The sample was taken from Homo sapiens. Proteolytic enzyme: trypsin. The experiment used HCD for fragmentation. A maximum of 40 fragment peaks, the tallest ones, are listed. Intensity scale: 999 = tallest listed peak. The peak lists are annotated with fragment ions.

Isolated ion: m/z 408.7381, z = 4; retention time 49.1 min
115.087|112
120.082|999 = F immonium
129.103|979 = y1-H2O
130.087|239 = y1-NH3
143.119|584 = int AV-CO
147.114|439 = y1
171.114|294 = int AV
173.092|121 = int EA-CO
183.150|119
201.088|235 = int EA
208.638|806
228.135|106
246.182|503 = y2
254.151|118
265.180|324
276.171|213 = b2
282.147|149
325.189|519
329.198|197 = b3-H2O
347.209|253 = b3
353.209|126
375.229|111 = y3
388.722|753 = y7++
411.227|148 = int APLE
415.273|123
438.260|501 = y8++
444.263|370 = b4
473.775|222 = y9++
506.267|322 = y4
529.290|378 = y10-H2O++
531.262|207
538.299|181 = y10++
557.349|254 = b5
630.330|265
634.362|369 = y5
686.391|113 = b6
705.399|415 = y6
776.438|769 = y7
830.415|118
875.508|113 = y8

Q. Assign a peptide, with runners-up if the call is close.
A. FKAPLEAVAAKMEVK
Match confidence: 0.99

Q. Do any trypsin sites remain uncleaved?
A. The peptide has 2, after K2 and K11.